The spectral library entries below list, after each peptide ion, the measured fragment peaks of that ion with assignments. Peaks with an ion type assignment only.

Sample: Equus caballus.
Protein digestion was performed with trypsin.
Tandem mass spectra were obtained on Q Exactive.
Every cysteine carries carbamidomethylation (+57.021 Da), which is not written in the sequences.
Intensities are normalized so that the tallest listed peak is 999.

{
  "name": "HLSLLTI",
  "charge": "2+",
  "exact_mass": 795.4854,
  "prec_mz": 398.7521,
  "mz": [110.072, 114.092, 132.102, 173.129, 201.124, 215.140, 217.134, 223.156, 233.150, 251.151, 296.197, 314.208, 320.173, 328.224, 338.183, 423.273, 433.257, 451.268, 536.358, 564.352, 647.389],
  "rel_int": [999, 17, 568, 17, 54, 131, 17, 407, 311, 838, 41, 26, 165, 47, 264, 105, 288, 327, 82, 119, 39],
  "assignment": ["Imm-H", "y1-18", "y1", "internal-LS-28", "internal-LS", "y2-18", "b4-18^2", "a2", "y2", "b2", "internal-LSL-18", "internal-LSL", "b3-18", "y3-18", "b3", "a4", "b4-18", "b4", "a5", "b5", "b6-18"]
}
Confidence in the match: 0.98

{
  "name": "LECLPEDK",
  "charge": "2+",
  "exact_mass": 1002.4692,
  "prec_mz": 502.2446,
  "mz": [102.056, 129.103, 130.087, 133.043, 147.113, 215.140, 243.134, 262.140, 342.130, 373.172, 403.166, 470.226, 488.236, 601.320, 761.346, 890.392],
  "rel_int": [275, 272, 125, 225, 198, 674, 261, 469, 340, 79, 100, 107, 999, 132, 154, 84],
  "assignment": ["Imm-E", "y1-18", "y1-17", "Imm-C(cam)", "y1", "a2", "b2", "y2", "internal-PED", "y3-18", "b3", "y4-18", "y4", "y5", "y6", "y7"]
}
Confidence in the match: 0.99

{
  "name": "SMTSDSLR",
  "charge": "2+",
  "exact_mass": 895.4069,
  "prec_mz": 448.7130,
  "mz": [104.054, 112.087, 158.093, 175.119, 191.085, 219.081, 237.124, 375.236, 490.262, 577.294, 678.343],
  "rel_int": [229, 75, 126, 563, 986, 226, 75, 548, 141, 467, 999],
  "assignment": ["Imm-M", "Imm-R-17", "y1-17", "y1", "a2", "b2", "y4-17^2", "y3", "y4", "y5", "y6"]
}
Confidence in the match: 0.99

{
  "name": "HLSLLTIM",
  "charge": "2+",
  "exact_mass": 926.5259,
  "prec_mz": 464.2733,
  "mz": [104.053, 110.072, 150.059, 217.134, 223.156, 251.151, 263.143, 320.172, 338.183, 423.273, 433.257, 451.268, 536.356, 564.351, 647.389, 665.399],
  "rel_int": [454, 939, 999, 106, 419, 904, 185, 104, 330, 93, 305, 476, 108, 277, 502, 154],
  "assignment": ["Imm-M", "Imm-H", "y1", "b4-18^2", "a2", "b2", "y2", "b3-18", "b3", "a4", "b4-18", "b4", "a5", "b5", "b6-18", "b6"]
}
Confidence in the match: 0.99